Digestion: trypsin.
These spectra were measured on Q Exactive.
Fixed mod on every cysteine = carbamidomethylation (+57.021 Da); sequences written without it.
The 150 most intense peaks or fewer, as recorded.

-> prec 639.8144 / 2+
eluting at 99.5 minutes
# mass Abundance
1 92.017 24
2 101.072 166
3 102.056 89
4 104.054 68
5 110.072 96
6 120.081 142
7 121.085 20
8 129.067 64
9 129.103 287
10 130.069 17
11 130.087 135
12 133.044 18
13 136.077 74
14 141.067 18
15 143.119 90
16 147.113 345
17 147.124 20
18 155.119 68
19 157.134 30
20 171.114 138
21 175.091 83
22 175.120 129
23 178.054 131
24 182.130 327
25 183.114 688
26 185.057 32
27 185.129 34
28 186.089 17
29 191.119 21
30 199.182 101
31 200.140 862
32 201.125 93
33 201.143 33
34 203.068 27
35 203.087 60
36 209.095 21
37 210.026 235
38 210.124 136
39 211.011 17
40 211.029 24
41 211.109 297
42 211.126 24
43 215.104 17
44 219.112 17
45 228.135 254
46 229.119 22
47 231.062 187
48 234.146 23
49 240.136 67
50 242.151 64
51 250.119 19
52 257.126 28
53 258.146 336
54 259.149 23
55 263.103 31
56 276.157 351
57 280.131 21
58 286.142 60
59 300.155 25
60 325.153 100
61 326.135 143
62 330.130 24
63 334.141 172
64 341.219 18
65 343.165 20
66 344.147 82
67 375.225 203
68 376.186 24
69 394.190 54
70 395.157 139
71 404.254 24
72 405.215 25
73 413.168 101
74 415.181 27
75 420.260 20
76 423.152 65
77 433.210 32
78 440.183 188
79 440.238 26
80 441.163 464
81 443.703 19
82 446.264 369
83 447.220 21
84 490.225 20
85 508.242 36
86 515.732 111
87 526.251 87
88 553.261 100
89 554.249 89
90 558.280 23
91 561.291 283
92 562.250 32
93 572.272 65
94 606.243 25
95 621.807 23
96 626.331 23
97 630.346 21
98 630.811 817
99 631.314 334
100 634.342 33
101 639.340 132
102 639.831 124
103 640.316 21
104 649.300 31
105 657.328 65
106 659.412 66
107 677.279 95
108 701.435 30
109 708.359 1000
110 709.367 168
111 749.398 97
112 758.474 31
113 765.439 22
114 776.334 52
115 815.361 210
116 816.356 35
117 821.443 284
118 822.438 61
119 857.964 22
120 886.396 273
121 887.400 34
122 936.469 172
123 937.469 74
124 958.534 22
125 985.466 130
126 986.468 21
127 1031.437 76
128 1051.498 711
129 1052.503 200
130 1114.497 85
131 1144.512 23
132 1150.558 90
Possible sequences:
* QVDDIFDAVEK: 0.99
Mods: none
Intensity explained: 70%
Precursor neutral mass: 1277.614 Da
Order not shown by the fragments: none
Ions assigned: 101.072 = a1, 102.056 = imm E, 120.081 = imm F, 121.085 = imm F isotope, 129.103 = y1-H2O, 130.087 = y1-NH3, 143.119 = int(AV-CO), 147.113 = y1, 171.114 = int(AV), 200.140 = a2, 201.125 = int(DI-CO), 201.143 = a2 isotope, 203.068 = int(DD-CO), 210.124 = b2-H2O, 211.109 = b2-NH3, 215.104 = int(VD), 228.135 = b2, 229.119 = int(DI), 231.062 = int(DD), 258.146 = y2-H2O, 259.149 = y2-H2O isotope, 263.103 = int(FD), 276.157 = y2, 286.142 = int(DAV), 300.155 = int(AVE), 325.153 = b3-H2O, 326.135 = b3-NH3, 330.130 = int(VDD), 334.141 = int(FDA), 343.165 = b3, 344.147 = int(DDI), 375.225 = y3, 376.186 = int(DIF), 415.181 = int(DAVE), 433.210 = int(FDAV), 440.183 = b4-H2O, 441.163 = b4-NH3, 446.264 = y4, 526.251 = y9 2+, 553.261 = b5-H2O, 554.249 = b5-NH3, 561.291 = y5, 630.811 = precursor-H2O 2+, 631.314 = precursor-H2O 2+ isotope, 708.359 = y6, 709.367 = y6 isotope, 815.361 = b7-H2O, 821.443 = y7, 886.396 = b8-H2O, 887.400 = b8-H2O isotope, 936.469 = y8, 937.469 = y8 isotope, 985.466 = b9-H2O, 986.468 = b9-H2O isotope, 1051.498 = y9, 1052.503 = y9 isotope, 1150.558 = y10